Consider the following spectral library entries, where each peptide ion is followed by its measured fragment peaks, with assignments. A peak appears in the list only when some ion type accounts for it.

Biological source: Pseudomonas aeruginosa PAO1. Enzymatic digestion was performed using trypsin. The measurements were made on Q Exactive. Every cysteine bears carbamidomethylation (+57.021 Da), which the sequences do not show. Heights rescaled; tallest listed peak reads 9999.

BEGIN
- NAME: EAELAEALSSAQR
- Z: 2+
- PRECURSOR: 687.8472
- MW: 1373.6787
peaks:
101.07 ... 1419 imm. Q
102.06 ... 1614 a1
173.09 ... 1597 a2
175.12 ... 5338 y1
183.08 ... 2798 b2-H2O
201.09 ... 3555 b2
272.12 ... 2348 internal-AEA
312.12 ... 3957 b3-H2O
314.17 ... 1397 internal-AEL
330.13 ... 4112 b3
425.20 ... 3503 b4-H2O
461.24 ... 1391 y4
548.28 ... 5919 y5
661.36 ... 4470 y6
732.40 ... 7432 y7
861.44 ... 9999 y8
932.48 ... 8948 y9
1045.56 ... 3839 y10
END
Match confidence: high, 99%

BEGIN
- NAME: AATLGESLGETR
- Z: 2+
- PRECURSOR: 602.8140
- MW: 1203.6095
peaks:
215.14 ... 748 internal-TL
244.13 ... 2800 b3
276.17 ... 903 y2
339.20 ... 904 b4-H2O
396.23 ... 238 b5-H2O
405.21 ... 199 y3
462.23 ... 1396 y4
481.26 ... 213 y9++
522.78 ... 282 y10-H2O++
558.29 ... 266 y5-NH3
575.32 ... 848 y5
593.81 ... 220 precursor-H2O++
662.35 ... 2291 y6
791.39 ... 1546 y7
830.40 ... 357 y8-H2O
848.41 ... 9999 y8
961.50 ... 1788 y9
1062.55 ... 487 y10
END
Match confidence: high, 99%

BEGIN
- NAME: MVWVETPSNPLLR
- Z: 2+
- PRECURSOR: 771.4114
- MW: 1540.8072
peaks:
159.09 ... 7997 imm. W
175.12 ... 734 y1
203.12 ... 2580 a2
229.12 ... 240 internal-VE
231.12 ... 1955 b2
258.16 ... 3676 internal-VW-CO
286.15 ... 2486 internal-VW
288.20 ... 201 y2
330.16 ... 211 internal-VET
385.22 ... 304 internal-VWV
398.74 ... 293 y7++
415.20 ... 979 internal-WVE
417.19 ... 4585 b3
481.31 ... 214 y4-NH3
488.27 ... 524 a4
498.34 ... 1117 y4
514.27 ... 167 internal-VWVE
516.26 ... 1427 b4
612.38 ... 254 y5
617.31 ... 158 a5
645.31 ... 460 b5
647.35 ... 185 y11-H2O++
647.84 ... 286 y11-NH3++
699.41 ... 374 y6
728.34 ... 146 b6-H2O
746.35 ... 250 b6
779.44 ... 222 y7-NH3
796.47 ... 9926 y7
879.50 ... 155 y8-H2O
880.50 ... 157 y8-H2O M+1
897.51 ... 5991 y8
1008.55 ... 1273 y9-H2O
1026.55 ... 9999 y9
1107.61 ... 404 y10-H2O
1125.62 ... 4680 y10
1311.70 ... 1732 y11
END
Match confidence: high, 99%

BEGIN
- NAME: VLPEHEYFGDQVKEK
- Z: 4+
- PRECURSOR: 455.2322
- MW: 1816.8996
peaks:
129.10 ... 3674 y1-H2O
130.09 ... 1235 y1-NH3
136.08 ... 3278 imm. Y
147.11 ... 1249 y1
185.16 ... 9999 a2
199.11 ... 1461 internal-PE-CO
213.16 ... 1964 b2
227.10 ... 985 internal-PE
249.10 ... 805 internal-EH-H2O
258.15 ... 958 y2-H2O
267.11 ... 1913 internal-EH
276.16 ... 1612 y2
301.11 ... 669 internal-GDQ
307.68 ... 1484 y5-NH3++
364.16 ... 1113 internal-PEH
386.24 ... 340 y3-H2O
400.18 ... 539 internal-GDQV
402.22 ... 663 y7++
404.25 ... 1988 y3
430.17 ... 505 internal-HEY
460.56 ... 831 y11+++
475.75 ... 1422 y8++
493.20 ... 3061 internal-PEHE
503.32 ... 1970 y4
535.92 ... 3137 y13+++
614.35 ... 1020 y5-NH3
631.38 ... 1182 y5
656.27 ... 3647 internal-PEHEY
690.33 ... 1982 y11++
746.41 ... 1213 y6
786.40 ... 667 y7-NH3
803.43 ... 3613 y7
950.50 ... 1431 y8
1113.57 ... 1056 y9
END
Match confidence: high, 99%